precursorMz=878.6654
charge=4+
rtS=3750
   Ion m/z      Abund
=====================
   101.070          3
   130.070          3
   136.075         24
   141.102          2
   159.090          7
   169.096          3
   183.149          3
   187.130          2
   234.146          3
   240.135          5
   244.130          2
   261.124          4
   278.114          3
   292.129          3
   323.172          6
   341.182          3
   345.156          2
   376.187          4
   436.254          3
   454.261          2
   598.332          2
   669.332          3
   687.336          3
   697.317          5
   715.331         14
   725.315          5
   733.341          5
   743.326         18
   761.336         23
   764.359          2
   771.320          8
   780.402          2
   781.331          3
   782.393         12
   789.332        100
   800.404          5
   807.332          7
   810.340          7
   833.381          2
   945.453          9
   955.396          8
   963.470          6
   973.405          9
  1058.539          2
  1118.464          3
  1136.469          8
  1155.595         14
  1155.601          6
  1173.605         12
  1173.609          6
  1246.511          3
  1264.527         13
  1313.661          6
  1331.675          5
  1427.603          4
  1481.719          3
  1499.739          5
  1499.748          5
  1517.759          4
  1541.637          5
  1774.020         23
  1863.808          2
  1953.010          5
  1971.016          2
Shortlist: {"EEDWHLYYQYNPAATIWGTPLYW[+15.9949]GHAVSK": "low"}
Neutral mass: 3510.632 Da
Peaks accounted for: 101.070 -> immonium Q; 136.075 -> immonium Y; 141.102 -> internal PA-CO; 159.090 -> immonium W; 169.096 -> internal PA; 234.146 -> y2; 240.135 -> internal PAA; 244.130 -> internal AAT; 278.114 -> internal YN; 292.129 -> internal YQ; 341.182 -> internal PAAT; 345.156 -> internal WGT; 598.332 -> y6; 771.320 -> b11^2; 782.393 -> y7-H2O; 800.404 -> y7; 810.340 -> b6; 945.453 -> y8-H2O; 955.396 -> b7-H2O; 963.470 -> y8; 973.405 -> b7; 1058.539 -> y9-H2O; 1118.464 -> b8-H2O; 1136.469 -> b8; 1155.595 -> y10-H2O; 1173.605 -> y10; 1246.511 -> b9-H2O; 1264.527 -> b9; 1313.661 -> y12-H2O; 1331.675 -> y12; 1427.603 -> b10; 1499.739 -> y13-H2O; 1517.759 -> y13; 1541.637 -> b11; 1863.808 -> b15-H2O; 1953.010 -> y18-H2O; 1971.016 -> y18

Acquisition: Cleaved with trypsin.